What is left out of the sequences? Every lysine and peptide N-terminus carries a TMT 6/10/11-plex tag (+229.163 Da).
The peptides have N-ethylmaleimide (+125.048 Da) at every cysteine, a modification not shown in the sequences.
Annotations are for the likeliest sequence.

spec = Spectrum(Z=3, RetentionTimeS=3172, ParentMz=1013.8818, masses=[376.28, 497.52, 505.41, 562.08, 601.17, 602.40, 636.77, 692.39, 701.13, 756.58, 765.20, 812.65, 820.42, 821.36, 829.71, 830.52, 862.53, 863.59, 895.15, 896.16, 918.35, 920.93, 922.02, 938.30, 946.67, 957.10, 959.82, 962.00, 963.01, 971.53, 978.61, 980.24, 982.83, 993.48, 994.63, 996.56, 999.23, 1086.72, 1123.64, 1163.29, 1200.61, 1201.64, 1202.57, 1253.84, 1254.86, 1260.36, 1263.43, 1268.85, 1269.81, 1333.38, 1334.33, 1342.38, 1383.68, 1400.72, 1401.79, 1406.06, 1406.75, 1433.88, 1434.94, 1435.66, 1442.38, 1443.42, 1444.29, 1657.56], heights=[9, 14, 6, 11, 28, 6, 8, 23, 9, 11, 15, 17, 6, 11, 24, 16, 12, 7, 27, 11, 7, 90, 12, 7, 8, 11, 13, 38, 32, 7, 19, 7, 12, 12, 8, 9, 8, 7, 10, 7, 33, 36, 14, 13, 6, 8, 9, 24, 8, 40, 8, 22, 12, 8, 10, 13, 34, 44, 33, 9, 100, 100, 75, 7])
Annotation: 376.28 -> y1 | 505.41 -> y2 | 862.53 -> y3 | 993.48 -> y4 | 497.52 -> y4(2+) | 562.08 -> y5(2+) | 756.58 -> y8(2+) | 920.93 -> y11(2+) | 1200.61 -> b6 | 601.17 -> b6(2+) | 636.77 -> b7(2+) | 1400.72 -> b8 | 701.13 -> b8(2+) | 765.20 -> b9(2+) | 829.71 -> b10(2+) | 895.15 -> b11(2+) | 959.82 -> b12(2+) | 1253.84 -> b7-18 | 863.59 -> y3+i | 994.63 -> y4+i | 1254.86 -> b7-18+i
Proposed sequence: EKQLQDAEQEMEEMKEK
Confidence in the match: 99%
Modifications: only the fixed ones; Intensity explained: 29%; Cleavages seen: 11 of 16; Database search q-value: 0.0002; Observed mass: 3038.624 Da; Order taken from the database: E1-D6

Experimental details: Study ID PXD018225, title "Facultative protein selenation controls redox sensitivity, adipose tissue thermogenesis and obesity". Species: Mus musculus. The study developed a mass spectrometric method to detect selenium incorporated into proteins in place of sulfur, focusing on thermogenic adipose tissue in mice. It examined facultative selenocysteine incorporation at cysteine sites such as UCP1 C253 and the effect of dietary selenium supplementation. Proteins were digested with trypsin. Measured on LTQ Orbitrap Velos (CID). Fragment m/z values are accurate only to about 0.5.